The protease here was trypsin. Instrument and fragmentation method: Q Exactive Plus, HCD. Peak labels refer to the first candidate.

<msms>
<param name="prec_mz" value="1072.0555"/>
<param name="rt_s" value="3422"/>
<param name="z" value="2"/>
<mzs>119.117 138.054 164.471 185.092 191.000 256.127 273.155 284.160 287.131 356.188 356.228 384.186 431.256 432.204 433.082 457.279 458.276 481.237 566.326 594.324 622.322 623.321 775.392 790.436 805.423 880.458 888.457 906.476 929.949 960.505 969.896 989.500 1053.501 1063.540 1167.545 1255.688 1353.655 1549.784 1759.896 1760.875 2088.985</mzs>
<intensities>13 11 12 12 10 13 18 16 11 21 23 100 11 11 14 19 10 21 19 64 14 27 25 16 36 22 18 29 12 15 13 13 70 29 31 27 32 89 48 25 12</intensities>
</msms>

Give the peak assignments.
384.19 (b(4)+); 1549.78 (b(14)+); 594.32 (b(6)+); 1759.90 (y(15)+); 1353.66 (y(11)+); 1167.55 (y(9)+); 1063.54 (parent-NH3++); 775.39 (b(14)++); 880.46 (y(15)++); 356.19 (a(4)+); 481.24 (b(5)+); 566.33 (a(6)+); 284.16 (int(PVS)); 790.44 (b(8)+); 256.13 (b(3)+); 185.09 (b(2)+); 287.13 (int(SAQ)); 431.26 (y(4)+)

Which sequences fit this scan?
1) PSAQPLPVSVSDEK(+114.04)YANVK - 98%